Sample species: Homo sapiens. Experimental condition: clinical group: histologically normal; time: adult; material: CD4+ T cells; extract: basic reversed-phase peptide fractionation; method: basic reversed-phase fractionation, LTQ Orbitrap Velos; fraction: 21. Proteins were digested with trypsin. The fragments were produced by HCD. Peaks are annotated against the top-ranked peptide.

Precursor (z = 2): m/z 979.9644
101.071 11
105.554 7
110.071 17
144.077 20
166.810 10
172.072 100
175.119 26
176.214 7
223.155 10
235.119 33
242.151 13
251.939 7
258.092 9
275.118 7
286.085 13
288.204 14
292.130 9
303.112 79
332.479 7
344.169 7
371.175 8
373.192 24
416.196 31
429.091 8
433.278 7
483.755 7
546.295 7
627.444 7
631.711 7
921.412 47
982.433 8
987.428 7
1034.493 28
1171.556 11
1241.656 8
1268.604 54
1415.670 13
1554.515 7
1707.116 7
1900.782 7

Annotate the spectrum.
172.072,b1
303.112,b2
1268.604,y10
921.412,y7
235.119,internal PH
416.196,b3
1034.493,y8
175.119,y1
373.192,internal MLQ
144.077,a1
110.071,imm. H
288.204,y2
286.085,b2-NH3
242.151,internal LQ
1415.670,y11
101.071,imm. Q
1171.556,y9
546.295,y4
275.118,a2

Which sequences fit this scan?
[+43.0058]-QMLQFPHISQC[+57.0215]EELR (99%)

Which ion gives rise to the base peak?
At m/z 172.072 the ion is b1, which denotes the first residue (Q), charge 1+.

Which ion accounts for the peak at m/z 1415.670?
What appears at m/z 1415.670 is y11, namely the last 11 residues (FPHISQCEELR), charge 1+.

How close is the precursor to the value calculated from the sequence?
Since the calculated m/z is 979.9642, the error works out to +0.2 ppm.

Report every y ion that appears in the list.
y1, y2, y4, y7, y8, y9, y10 and y11.